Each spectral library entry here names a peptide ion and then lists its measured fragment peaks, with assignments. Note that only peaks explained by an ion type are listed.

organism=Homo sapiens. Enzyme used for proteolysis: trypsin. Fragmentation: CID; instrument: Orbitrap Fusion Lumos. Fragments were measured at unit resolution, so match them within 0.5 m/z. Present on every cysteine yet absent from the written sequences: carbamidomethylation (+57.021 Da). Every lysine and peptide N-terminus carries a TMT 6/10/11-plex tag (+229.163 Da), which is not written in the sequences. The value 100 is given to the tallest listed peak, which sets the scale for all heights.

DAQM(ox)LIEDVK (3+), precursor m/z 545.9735
359.29	5	y_1-NH3
376.28	63	y_1
377.29	16	y_1 M+1
402.93	23	b_5(2+)
459.58	100	b_6(2+)
475.36	9	y_2
524.09	30	b_7(2+)
540.30	26	precursor-H2O(3+)
572.33	23	y_3-H2O or b_8-H2O(2+)
581.64	30	b_8(2+)
590.39	17	y_3
631.21	83	b_9(2+)
691.32	4	b_4
719.42	24	y_4
804.43	11	b_5
917.55	5	b_6
1161.56	2	b_8
Assignment confidence: confident, 99%

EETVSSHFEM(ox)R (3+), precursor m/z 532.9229
322.19	31	y_2
368.19	26	y_5(2+)
411.73	16	y_6(2+)
451.22	30	y_3
455.32	24	y_7(2+)
500.28	54	b_7(2+)
526.96	63	precursor-H2O(3+)
573.86	21	b_8(2+)
589.37	31	b_3
598.27	79	y_4
638.33	100	b_9(2+)
688.36	38	b_4
689.33	9	b_4 M+1
711.83	17	b_10(2+)
735.33	19	y_5
775.44	24	b_5
844.41	23	b_6-H2O
845.42	11	b_6-H2O M+1
862.43	40	b_6
909.43	18	y_7
Assignment confidence: confident, 99%

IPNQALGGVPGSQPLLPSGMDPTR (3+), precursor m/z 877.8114
341.77	4	b_4(2+)
343.24	3	b_1
373.20	3	y_3
488.23	3	y_4
490.96	19	b_8(2+)
540.54	23	b_9(2+)
592.59	14	y_11(2+)
665.48	2	b_4-NH3
753.49	6	b_5
754.53	3	b_5 M+1
777.29	100	y_15(2+)
860.46	58	y_8
861.44	33	y_8 M+1
866.54	6	b_6
867.61	2	b_6 M+1
973.52	5	y_9
980.68	8	b_8
981.70	4	b_8 M+1
1079.70	96	b_9
1080.68	73	b_9 M+1
1183.64	29	y_11
1184.68	25	y_11 M+1
1311.70	1	y_12
1448.86	8	b_13
1552.79	14	y_15
Assignment confidence: confident, 99%

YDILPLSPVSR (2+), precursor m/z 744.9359
365.33	8	a_1
393.27	11	b_1
441.32	7	y_4-NH3
458.30	10	y_4
490.23	17	b_2-H2O
508.28	100	b_2
509.28	39	b_2 M+1
545.34	5	y_5
593.26	19	a_3
621.38	33	b_3
706.43	6	a_4
717.39	6	b_4-NH3
734.41	38	b_4
755.49	36	y_7
851.52	10	y_8-NH3
868.53	18	y_8
944.45	6	b_6
981.60	41	y_9
1031.49	9	b_7
1096.65	8	y_10
Assignment confidence: confident, 99%